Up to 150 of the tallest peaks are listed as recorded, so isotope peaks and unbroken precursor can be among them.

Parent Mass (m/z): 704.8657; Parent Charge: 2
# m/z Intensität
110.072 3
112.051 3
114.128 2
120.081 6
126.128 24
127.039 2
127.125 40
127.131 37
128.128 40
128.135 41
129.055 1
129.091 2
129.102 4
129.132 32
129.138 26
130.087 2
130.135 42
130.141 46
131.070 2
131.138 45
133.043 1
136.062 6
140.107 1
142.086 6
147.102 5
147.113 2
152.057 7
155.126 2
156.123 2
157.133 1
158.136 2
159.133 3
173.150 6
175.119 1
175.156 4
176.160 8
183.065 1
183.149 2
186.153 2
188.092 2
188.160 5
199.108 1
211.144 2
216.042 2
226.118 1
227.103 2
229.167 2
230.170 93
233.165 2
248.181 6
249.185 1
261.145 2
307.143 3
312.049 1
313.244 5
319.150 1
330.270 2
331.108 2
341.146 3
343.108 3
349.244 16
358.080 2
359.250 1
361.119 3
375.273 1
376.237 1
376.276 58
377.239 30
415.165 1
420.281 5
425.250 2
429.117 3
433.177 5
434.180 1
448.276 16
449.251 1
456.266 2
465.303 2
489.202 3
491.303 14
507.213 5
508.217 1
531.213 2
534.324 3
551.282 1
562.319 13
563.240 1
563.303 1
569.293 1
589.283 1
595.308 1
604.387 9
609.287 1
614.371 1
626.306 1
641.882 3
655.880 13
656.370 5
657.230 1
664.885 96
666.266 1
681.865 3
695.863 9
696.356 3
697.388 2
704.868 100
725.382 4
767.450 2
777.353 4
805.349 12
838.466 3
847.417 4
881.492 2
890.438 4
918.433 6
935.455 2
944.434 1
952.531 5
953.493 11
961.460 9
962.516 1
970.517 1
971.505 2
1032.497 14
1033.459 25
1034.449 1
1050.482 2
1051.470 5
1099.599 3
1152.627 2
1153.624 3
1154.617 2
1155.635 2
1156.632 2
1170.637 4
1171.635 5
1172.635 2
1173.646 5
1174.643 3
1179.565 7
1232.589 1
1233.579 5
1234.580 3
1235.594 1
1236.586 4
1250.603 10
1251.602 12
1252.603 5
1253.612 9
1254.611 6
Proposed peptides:
1. (+229.16)-FANY(+79.97)IDK(+229.16) (confident)
Modified residues: a TMT 6/10/11-plex tag on the N-terminus, phosphorylation on Y4 and a TMT 6/10/11-plex tag on K7; Molecular formula: C57[13C]8H100N11[15N]2O19P; Precursor mass error: -2.6 ppm; Explained intensity: 66%; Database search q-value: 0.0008; Taxon: Homo sapiens
What each peak is:
120.081  Imm-F
126.128  reporter
127.125  reporter
127.131  reporter
128.128  reporter
128.135  reporter
129.132  reporter
129.138  reporter
130.135  reporter
130.141  reporter
131.138  reporter
216.042  Imm-Y(ph)
230.170  intact tag
349.244  a1
359.250  y1-NH3
376.276  y1
377.239  b1
420.281  a2
429.117  ANY(+79.97) internal
448.276  b2
491.303  y2
534.324  a3
562.319  b3
604.387  y3
655.880  p-H3PO4++
695.863  p-H2O++
696.356  p-NH3++
704.868  p++
777.353  a4
805.349  b4
847.417  y4
890.438  a5
918.433  b5
944.434  y5-NH3
961.460  y5
1032.497  y6
1033.459  b6

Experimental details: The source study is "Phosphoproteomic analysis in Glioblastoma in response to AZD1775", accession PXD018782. The sample comes from Homo sapiens. Recorded for this sample: strain: patient-derived xenograft line GBM22; material: glioblastoma xenograft tumour tissue; health: glioblastoma; method: TMT10plex labelling. Digestion: trypsin. Fragmentation method: HCD.